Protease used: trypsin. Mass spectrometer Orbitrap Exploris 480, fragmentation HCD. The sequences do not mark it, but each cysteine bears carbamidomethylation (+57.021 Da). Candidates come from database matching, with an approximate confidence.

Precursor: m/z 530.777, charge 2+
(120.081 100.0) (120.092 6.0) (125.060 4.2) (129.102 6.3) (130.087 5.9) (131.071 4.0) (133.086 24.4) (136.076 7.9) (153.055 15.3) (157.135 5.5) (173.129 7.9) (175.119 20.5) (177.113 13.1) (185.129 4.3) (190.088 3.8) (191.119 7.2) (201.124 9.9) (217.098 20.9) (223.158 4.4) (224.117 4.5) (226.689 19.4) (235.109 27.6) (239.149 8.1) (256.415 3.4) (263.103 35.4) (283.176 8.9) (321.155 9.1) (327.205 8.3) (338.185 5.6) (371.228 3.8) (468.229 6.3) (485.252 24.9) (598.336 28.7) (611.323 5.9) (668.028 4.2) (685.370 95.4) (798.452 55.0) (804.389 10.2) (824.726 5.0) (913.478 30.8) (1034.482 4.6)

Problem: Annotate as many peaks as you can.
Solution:
175.119,y1
338.185,y2
485.252,y3
598.336,y4
798.452,y6
263.103,b2
321.155,y2-NH3
468.229,y3-NH3
235.109,a2
173.129,internal SI-CO
201.124,internal SI
120.081,F immonium
136.076,Y immonium

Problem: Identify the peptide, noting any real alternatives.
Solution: DFSILFYR (0.90); alternatively DFISLFYR (0.10)
Two adjacent residues could be the other way round.

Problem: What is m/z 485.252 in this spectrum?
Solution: The peak at m/z 485.252 is the ion y3, which here means the last 3 residues (FYR), charge 1+.

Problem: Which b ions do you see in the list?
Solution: b2.